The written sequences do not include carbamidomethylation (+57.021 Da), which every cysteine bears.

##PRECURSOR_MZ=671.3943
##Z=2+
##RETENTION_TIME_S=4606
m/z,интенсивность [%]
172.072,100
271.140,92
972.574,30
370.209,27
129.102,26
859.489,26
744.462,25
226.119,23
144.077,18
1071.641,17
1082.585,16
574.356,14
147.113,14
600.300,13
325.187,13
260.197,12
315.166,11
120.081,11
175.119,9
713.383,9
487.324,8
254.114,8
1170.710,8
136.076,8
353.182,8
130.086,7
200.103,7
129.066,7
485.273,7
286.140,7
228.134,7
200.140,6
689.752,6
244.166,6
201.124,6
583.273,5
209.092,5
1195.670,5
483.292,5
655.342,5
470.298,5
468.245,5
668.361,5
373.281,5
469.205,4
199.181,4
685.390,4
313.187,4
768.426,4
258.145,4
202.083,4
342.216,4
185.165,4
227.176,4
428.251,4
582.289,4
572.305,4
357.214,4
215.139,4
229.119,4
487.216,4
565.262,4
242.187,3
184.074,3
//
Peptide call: (carb)-QVVLDGLSNILK (very strong)
PTMs: carbamylation on the N-terminus
Precursor mass error: +5.7 ppm
Bond coverage: 11 of 11
Source protein: Importin subunit alpha-3 (KPNA4, O00629)
Residues: 429-440
Observed mass: 1340.774 Da
Ions assigned: y1-H2O at 129.102 | y1-NH3 at 130.086 | a1 at 144.077 | y1 at 147.113 | b1 at 172.072 | int SN-H2O at 184.074 | int IL-CO at 199.181 | int NI-CO at 200.140 | int LS at 201.124 | int SN at 202.083 | int IL at 227.176 | int NI at 228.134 | int LD at 229.119 | y2-H2O at 242.187 | b2-NH3 at 254.114 | int GLS at 258.145 | y2 at 260.197 | b2 at 271.140 | int LDG at 286.140 | int LSN at 315.166 | a3 at 342.216 | b3-NH3 at 353.182 | b3 at 370.209 | y3 at 373.281 | int LSNI at 428.251 | y4-NH3 at 470.298 | b4 at 483.292 | y4 at 487.324 | y5 at 574.356 | b6 at 655.342 | y7 at 744.462 | b7 at 768.426 | y8 at 859.489 | y9 at 972.574 | y10 at 1071.641 | b10 at 1082.585 | y11 at 1170.710 | b11 at 1195.670

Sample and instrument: The analysed material came from Homo sapiens. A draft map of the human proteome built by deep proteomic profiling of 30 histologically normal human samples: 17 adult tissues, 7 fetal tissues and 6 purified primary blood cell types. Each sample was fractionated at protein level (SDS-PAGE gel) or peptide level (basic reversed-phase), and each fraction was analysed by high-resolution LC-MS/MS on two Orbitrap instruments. The sample: clinical group: histologically normal; time: adult; material: natural killer cells; extract: basic reversed-phase peptide fractionation; method: basic reversed-phase fractionation, LTQ Orbitrap Elite; fraction: 13. The spectra were recorded with HCD fragmentation.